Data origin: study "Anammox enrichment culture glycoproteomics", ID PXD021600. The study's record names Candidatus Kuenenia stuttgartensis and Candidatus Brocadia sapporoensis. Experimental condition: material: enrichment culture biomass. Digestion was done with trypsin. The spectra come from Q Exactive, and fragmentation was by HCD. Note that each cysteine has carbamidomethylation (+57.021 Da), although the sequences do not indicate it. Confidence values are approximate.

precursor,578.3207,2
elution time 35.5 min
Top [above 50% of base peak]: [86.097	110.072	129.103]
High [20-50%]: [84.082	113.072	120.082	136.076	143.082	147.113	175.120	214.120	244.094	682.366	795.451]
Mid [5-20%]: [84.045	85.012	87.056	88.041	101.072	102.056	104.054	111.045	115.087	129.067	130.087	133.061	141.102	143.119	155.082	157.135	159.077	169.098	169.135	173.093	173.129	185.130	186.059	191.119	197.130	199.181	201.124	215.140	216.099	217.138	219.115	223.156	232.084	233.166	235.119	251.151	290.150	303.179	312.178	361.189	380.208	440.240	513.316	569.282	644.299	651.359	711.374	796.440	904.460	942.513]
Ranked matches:
#1 AAAFLLEHGAR: uncertain
#2 AAAFLIEHGAR: uncertain
These differ only by I and L, which have the same mass.
Peaks accounted for (best match): 86.097 is immonium L/I, 110.072 is immonium H, 120.082 is immonium F, 175.120 is y1, 682.366 is y6, 143.082 is b2, 214.120 is b3, 795.451 is y7, 84.045 is immonium E-H2O, 569.282 is y5, 115.087 is a2, 102.056 is immonium E, 440.240 is y4, 290.150 is int. AAF, 942.513 is y8, 361.189 is b4, 303.179 is y3